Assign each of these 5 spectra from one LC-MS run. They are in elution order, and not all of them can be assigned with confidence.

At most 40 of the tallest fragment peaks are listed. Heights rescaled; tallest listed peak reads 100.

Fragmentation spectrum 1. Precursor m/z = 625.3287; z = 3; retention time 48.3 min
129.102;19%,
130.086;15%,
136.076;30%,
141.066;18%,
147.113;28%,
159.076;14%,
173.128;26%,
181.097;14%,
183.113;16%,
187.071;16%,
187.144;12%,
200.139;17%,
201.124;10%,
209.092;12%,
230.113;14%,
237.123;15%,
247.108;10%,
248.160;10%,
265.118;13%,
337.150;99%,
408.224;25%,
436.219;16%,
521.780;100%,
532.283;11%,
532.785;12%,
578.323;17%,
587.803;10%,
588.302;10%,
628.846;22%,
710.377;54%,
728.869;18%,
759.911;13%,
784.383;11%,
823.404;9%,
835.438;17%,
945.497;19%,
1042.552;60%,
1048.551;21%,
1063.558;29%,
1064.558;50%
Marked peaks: 147.113: y1, 248.160: y2, 945.497: y8, 1042.552: y9, 521.780: y9^2, 578.323: y10^2, 628.846: y11^2, 710.377: y12^2, 759.911: y13^2, 129.102: y1-18, 130.086: y1-17, 209.092: b2-18, 337.150: b3-18, 436.219: b4-18, 237.123: int(YT-28), 247.108: int(YT-18), 265.118: int(YT), 136.076: Imm-Y
Best hit: EPQVYTLPPSRDELTK picked at isotope +1
Confidence in the match: 90%
Alternatives: none
Monoisotopic mass: 1871.9629 Da
Intensity explained: 59%
Cleavages seen: 8 of 15

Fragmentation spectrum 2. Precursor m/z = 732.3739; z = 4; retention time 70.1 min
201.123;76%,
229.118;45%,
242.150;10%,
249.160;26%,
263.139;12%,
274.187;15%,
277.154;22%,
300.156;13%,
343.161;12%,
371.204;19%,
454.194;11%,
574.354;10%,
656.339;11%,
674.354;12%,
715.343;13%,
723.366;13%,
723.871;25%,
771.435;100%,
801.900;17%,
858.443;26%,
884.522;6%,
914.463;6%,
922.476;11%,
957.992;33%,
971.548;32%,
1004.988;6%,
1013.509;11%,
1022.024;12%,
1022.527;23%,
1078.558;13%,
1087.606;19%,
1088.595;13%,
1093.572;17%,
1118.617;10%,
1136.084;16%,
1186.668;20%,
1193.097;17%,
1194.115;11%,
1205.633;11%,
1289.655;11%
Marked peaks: 801.900: y13^2, 858.443: y14^2, 922.476: y15^2, 957.992: y16^2, 1022.024: y17^2, 1078.558: y18^2, 1136.084: y19^2, 1193.097: y20^2, 229.118: b2, 300.156: b3, 201.123: a2, 343.161: int(IND), 1022.527: y17^2 M+1
Best hit: DLAQINDLQAQLEEANKEKQELQEK picked at isotope +1
Confidence in the match: 85%
Alternatives: none
Monoisotopic mass: 2924.4727 Da
Intensity explained: 40%
Cleavages seen: 10 of 24
Source protein: Unconventional myosin-XVIIIa (MYO18A, Q92614)

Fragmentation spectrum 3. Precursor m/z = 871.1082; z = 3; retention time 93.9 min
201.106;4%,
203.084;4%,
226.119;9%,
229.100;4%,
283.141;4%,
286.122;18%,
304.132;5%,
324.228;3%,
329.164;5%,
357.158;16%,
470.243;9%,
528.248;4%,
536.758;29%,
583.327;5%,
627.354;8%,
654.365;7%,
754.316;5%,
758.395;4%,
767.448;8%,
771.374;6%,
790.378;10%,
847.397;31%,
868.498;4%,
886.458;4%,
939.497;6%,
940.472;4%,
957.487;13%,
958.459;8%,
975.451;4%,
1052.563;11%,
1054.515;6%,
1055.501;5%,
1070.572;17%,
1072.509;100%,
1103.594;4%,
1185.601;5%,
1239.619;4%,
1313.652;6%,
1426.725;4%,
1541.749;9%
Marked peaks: 790.378: y7, 847.397: y8, 975.451: y9, 1072.509: y10, 536.758: y10^2, 1185.601: y11, 1313.652: y13, 1541.749: y15, 771.374: y15^2, 203.084: b2, 304.132: b3, 627.354: b6, 758.395: b7, 886.458: b8, 957.487: b9, 1070.572: b10, 1426.725: b14, 528.248: y10-17^2, 286.122: b3-18, 1052.563: b10-18, 201.106: int(PM-28), 226.119: int(PQ), 229.100: int(PM), 283.141: int(PQG), 324.228: int(PLL), 357.158: int(PMQ), 470.243: int(PMGAL), 583.327: int(PLLMQ), 654.365: int(PLLMQA)
Best hit: MATPLLMQALPMGALPQGPMQN[Deamidated]ATK
Confidence in the match: 55%
Alternatives: MATPLLMQALPMGALPQGPMQ[Deamidated]NATK, probability 45%
Localization is not certain.
Source protein: HLA class II histocompatibility antigen gamma chain (CD74, P04233)

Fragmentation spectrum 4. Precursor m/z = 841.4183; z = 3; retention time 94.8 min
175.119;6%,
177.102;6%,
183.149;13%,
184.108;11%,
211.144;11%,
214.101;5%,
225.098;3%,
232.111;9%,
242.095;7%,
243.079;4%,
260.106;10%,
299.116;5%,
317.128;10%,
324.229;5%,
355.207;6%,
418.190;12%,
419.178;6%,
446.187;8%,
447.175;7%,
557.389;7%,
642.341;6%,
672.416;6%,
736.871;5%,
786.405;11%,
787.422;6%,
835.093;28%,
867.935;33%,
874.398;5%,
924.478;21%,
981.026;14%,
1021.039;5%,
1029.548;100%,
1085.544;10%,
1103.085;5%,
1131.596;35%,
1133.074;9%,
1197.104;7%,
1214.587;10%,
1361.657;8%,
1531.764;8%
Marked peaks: 175.119: y1, 557.389: y4, 672.416: y5, 736.871: y12^2, 786.405: y13^2, 867.935: y14^2, 924.478: y15^2, 981.026: y16^2, 1029.548: y17^2, 1103.085: y18^2, 1131.596: y19^2, 1197.104: y20^2, 260.106: b2, 317.128: b3, 787.422: b7, 1021.039: y17-17^2, 242.095: b2-18, 243.079: b2-17, 299.116: b3-18, 446.187: b4-18, 447.175: b4-17, 1361.657: b12-17, 232.111: a2, 835.093: parent-18^3, 183.149: int(PL-28), 211.144: int(PL), 324.229: int(PLI)
Best hit: QMGFPLIYVEAEQVEDDRLLR picked at isotope +1
Confidence in the match: 90%
Alternatives: none
Monoisotopic mass: 2520.2683 Da
Intensity explained: 80%
Cleavages seen: 12 of 20
Source protein: Puromycin-sensitive aminopeptidase (NPEPPS, P55786)

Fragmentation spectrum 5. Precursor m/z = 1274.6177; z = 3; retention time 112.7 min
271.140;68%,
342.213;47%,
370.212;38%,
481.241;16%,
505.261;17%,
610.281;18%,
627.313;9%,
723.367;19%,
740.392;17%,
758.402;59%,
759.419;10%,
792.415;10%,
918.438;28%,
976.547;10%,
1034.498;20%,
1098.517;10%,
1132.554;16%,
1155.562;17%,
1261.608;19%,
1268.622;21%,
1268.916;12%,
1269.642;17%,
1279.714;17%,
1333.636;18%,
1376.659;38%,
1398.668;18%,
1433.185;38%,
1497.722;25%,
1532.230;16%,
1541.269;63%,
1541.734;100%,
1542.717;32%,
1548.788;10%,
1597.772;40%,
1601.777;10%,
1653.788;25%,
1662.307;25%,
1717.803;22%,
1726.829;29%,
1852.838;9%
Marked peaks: 505.261: y5, 758.402: y8, 918.438: y9, 1132.554: y11, 1261.608: y12, 1398.668: y13, 1852.838: y17, 1098.517: y20^2, 1268.622: y23^2, 1376.659: y25^2, 1433.185: y26^2, 1497.722: y27^2, 1597.772: y29^2, 1662.307: y30^2, 271.140: b3, 370.212: b4, 627.313: b6, 740.392: b7, 1532.230: b27^2, 1653.788: y30-17^2, 1717.803: y31-17^2, 481.241: b5-17, 610.281: b6-17, 723.367: b7-17, 342.213: a4
Best hit: VGNVQELSELSEQVLETLHDAMHETLC[Carbamidomethyl]PGVTDAAK picked at isotope +1
Confidence in the match: 90%
Alternatives: none
Monoisotopic mass: 3819.8295 Da
Intensity explained: 64%
Cleavages seen: 17 of 34
Source protein: Collagen alpha-3(VI) chain (COL6A3, P12111)

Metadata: The sample is from Homo sapiens. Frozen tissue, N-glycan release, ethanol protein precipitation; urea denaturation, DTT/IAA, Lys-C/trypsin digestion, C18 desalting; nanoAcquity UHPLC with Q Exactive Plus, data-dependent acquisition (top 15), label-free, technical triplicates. Experimental condition: material: lung tissue; clinical group: lung adenocarcinoma tumor; method: nanoLC-MS/MS, Q Exactive Plus, data-dependent, label-free. The protease here was trypsin. Fragmentation was carried out by HCD.